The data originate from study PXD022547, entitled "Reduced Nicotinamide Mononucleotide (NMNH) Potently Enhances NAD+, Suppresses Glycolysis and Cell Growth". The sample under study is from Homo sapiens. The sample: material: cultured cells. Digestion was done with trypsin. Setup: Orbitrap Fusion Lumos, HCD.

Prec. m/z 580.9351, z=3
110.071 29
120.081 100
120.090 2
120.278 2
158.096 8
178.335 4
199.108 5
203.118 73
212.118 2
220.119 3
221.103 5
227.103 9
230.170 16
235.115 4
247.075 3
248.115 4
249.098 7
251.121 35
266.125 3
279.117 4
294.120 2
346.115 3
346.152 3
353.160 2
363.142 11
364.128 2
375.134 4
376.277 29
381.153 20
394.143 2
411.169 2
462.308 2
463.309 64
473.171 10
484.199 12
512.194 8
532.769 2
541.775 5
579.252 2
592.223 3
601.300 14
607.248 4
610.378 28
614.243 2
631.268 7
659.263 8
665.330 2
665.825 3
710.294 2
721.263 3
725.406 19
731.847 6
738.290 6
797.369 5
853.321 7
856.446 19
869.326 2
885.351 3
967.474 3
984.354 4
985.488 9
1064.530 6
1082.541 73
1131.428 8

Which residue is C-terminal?
Lysine (K).

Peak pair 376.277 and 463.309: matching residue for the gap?
The difference is 87.032, which corresponds to serine (S), residue mass 87.032.

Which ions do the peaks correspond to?
120.081: imm. F, 1082.541: y7, 463.309: y2, 251.121: a2, 376.277: y1, 110.071: imm. H, 610.378: y3, 381.153: DQH internal, 725.406: y4, 856.446: y5, 230.170: whole tag, 601.300: y8-H2O^2, 473.171: PEMD internal, 227.103: PE internal, 985.488: y6, 512.194: MDQH internal, 659.263: b5, 1131.428: b9, 631.268: a5, 731.847: y10^2, 1064.530: y7-H2O, 541.775: y7^2, 199.108: PE-CO internal, 797.369: y11^2, 375.134: MDQ internal, 279.117: b2, 247.075: MD internal, 885.351: b7, 967.474: y6-H2O, 266.125: QH internal, 665.825: y9-NH3^2, 532.769: y7-H2O^2, 394.143: b3, 665.330: y9-H2O^2

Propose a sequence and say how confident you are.
FMDQHPEMDFSK[+229.1629]
Confidence: almost certain

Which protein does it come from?
Nuclear migration protein nudC (NUDC, Q9Y266), residues 316 to 327.

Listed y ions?
y1, y2, y3, y4, y5, y6, y7, y10 and y11.

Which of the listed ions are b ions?
b2, b3, b5, b7 and b9.